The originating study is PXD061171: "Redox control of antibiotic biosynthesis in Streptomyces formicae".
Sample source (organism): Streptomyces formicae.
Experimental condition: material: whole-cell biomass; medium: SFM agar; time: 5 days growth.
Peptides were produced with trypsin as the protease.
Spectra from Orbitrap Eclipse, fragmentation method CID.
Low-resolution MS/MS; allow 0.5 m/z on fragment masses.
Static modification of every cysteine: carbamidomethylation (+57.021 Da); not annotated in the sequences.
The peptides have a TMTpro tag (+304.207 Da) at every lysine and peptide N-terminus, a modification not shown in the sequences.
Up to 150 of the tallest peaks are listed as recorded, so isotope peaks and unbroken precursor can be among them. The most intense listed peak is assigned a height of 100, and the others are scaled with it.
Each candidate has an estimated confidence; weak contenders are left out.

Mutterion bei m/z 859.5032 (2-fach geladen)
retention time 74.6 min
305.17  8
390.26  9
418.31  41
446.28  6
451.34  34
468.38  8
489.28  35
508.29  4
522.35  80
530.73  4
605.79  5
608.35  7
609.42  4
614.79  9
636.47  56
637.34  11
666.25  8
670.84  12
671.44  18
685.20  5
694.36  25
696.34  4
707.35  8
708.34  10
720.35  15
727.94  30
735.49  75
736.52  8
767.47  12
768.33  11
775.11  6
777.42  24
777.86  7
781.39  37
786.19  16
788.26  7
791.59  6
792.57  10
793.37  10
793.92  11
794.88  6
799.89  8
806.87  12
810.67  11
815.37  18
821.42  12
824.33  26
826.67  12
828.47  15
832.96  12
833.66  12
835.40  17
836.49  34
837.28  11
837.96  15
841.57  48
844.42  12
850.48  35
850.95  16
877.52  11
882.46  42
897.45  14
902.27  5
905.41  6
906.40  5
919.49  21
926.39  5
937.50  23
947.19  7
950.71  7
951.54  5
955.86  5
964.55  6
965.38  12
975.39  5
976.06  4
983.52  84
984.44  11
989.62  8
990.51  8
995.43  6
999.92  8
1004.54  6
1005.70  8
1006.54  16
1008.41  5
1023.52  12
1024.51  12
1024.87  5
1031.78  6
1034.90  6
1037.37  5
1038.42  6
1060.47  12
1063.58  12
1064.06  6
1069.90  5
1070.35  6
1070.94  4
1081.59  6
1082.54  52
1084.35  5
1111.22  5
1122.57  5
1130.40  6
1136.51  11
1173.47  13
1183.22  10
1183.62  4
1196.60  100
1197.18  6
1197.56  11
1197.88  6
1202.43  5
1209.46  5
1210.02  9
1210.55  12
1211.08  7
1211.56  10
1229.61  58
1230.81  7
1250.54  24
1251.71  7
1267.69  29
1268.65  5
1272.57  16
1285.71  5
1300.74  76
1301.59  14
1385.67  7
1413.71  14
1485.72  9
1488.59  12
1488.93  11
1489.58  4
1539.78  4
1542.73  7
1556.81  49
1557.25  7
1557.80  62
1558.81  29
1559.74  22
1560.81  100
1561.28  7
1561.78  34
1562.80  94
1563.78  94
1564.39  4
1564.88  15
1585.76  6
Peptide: LAFVTTSGDAK
Reliability: 99%
Elemental formula: C65[13C]14H130N14[15N]4O23; Monoisotopic mass: 1716.9907 Da; Mass error: +0.6 ppm; Intensity explained: 40%; Bond coverage: 10 of 10; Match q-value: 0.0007; Protein: DUF4097 domain-containing protein (KY5_2565, A0A291Q7X3); Protein positions: 133-143; Observed mass: 1716.992 Da; Stretches of unproven order: none
Assignments: 390.26 a1, 418.31 b1, 451.34 y1, 489.28 b2, 522.35 y2, 608.35 a3, 636.47 b3, 637.34 y3, 694.36 y4, 735.49 b4, 736.52 b4 isotope, 781.39 y5, 836.49 b5, 850.48 parent-H2O²⁺, 882.46 y6, 919.49 b6-H2O, 937.50 b6, 983.52 y7, 984.44 y7 isotope, 1006.54 b7-H2O, 1063.58 b8-H2O, 1081.59 b8, 1082.54 y8, 1196.60 b9, 1229.61 y9, 1267.69 b10, 1268.65 b10 isotope, 1300.74 y10, 1301.59 y10 isotope